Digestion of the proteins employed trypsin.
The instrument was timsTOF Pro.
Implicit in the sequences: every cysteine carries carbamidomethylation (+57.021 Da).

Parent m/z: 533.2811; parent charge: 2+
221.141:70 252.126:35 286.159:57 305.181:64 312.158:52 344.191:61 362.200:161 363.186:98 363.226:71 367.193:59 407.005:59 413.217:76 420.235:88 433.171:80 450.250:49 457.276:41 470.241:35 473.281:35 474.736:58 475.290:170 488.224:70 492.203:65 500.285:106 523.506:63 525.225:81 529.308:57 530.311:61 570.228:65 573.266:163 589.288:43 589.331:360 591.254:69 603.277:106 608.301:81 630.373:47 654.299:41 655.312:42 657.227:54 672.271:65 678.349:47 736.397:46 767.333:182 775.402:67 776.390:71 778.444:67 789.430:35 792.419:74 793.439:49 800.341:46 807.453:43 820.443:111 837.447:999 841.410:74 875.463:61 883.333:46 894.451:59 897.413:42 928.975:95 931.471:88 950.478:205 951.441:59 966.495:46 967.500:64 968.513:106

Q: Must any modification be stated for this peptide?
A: Modifications to report: none.

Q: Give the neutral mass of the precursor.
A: First m/z − 1.00728, then × 2: 1064.548 Da.

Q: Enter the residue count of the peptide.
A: Peptide length = 10 residues.

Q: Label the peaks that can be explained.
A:
ion	m/z
y3+ +TGK	305.181
y4+ +G	362.200
y5+ +L	475.290
y6+ +N	589.331
y7+ +F	736.397
y8+ +T	837.447
y9+ +E	966.495
y4-H2O+	344.191
y5-H2O+	457.276
y6-H2O++	286.159
y9-H2O++	474.736
b3-H2O+	312.158
b5-H2O+	573.266

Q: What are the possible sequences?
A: VETFNLGTGK
Confidence in the match: near certain, 99%

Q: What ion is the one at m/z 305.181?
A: The peak at m/z 305.181 comes from y3+, that is, the last 3 residues (TGK), charge 1+.

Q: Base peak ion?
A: The peak at m/z 837.447 is the ion y8+, which here means the last 8 residues (TFNLGTGK), charge 1+.